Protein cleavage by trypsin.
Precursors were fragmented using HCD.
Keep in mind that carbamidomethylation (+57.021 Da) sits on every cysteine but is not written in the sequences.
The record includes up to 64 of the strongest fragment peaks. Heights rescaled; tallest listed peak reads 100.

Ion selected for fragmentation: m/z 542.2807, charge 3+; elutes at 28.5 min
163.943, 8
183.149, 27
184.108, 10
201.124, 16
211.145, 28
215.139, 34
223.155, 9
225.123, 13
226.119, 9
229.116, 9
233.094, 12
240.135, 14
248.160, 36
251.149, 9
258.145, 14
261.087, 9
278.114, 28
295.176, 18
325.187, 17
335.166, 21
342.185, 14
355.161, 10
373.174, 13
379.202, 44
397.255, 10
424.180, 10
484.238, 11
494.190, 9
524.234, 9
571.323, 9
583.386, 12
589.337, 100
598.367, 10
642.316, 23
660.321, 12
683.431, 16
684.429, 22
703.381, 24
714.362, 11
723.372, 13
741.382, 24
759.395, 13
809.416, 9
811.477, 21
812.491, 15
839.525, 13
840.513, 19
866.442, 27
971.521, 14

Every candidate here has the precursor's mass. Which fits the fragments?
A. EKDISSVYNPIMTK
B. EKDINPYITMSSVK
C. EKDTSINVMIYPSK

Answer: A

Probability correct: 99%
Peaks accounted for:
ion	m/z
internal PI-CO	183.149
internal IS	201.124
internal PI	211.145
internal MT	233.094
b2-H2O	240.135
y2	248.160
b2	258.145
internal YN	278.114
y5(2+)	295.176
internal NPI	325.187
internal PIM	342.185
b3-H2O	355.161
b3	373.174
y3	379.202
y5-H2O	571.323
y5	589.337
b6-H2O	642.316
b6	660.321
y6	703.381
b7-H2O	741.382
b7	759.395
y7	866.442